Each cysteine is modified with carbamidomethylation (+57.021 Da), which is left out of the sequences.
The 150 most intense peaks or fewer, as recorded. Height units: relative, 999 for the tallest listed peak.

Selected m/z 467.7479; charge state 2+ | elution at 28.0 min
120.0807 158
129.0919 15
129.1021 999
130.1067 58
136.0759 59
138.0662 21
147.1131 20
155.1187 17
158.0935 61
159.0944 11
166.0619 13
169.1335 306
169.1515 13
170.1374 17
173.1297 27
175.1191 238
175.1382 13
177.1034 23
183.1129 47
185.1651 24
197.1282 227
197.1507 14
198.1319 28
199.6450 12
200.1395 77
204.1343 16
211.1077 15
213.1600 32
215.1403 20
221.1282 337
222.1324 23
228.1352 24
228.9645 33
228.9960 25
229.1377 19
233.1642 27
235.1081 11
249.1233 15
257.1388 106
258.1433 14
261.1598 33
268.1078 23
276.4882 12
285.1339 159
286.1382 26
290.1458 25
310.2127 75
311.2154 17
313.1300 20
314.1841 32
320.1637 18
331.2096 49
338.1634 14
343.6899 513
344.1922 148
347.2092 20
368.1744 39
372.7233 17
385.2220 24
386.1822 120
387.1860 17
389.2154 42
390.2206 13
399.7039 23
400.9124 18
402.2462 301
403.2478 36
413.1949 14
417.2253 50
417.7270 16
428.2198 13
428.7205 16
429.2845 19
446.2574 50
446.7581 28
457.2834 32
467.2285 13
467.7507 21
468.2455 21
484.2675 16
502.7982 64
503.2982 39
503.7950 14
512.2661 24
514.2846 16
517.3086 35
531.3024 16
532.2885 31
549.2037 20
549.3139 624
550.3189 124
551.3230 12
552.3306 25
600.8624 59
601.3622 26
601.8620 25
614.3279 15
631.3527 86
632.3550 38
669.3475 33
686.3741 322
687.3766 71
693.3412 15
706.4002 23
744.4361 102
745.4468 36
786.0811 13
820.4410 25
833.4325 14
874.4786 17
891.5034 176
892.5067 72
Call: TFHFAGVR (confident)
Modifications: none | Calculated mass: 933.4821 Da | Precursor error: -0.9 ppm | Intensity explained: 50% | Backbone bonds with an ion: 6 of 7 | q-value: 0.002
Fragment matches: y5 = 549.31; y6 2+ = 343.69; a2 = 221.13; y6 = 686.37; y4 = 402.25; y1 = 175.12; internal FH = 285.13; F immonium = 120.08; y6 2+ 13C = 344.19; y5 13C = 550.32; b3 = 386.18; internal FH-CO = 257.14; y6 13C = 687.38; y1-NH3 = 158.09; y7 2+ = 417.23; y3 = 331.21; b3-H2O = 368.17; y4 13C = 403.25; y6-NH3 = 669.35; y3-NH3 = 314.18; y5-NH3 = 532.29; internal FH 13C = 286.14; y4-NH3 = 385.22; internal AGV = 228.14; a2 13C = 222.13; prec 2+ = 467.75; b3 13C = 387.19; y7 2+ 13C = 417.73; b2 = 249.12; internal FH-CO 13C = 258.14; internal HFAG = 413.19; y5 13C2 = 551.32

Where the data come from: Recorded for this sample: organism: Metallosphaera javensis and Candidatus Micrarchaeota ARM-1; material: whole cells; treatment: co-culture with symbiont ARM-1. Cleavage enzyme: trypsin. The fragmentation method was HCD, and the measurements were made on Orbitrap Exploris 480.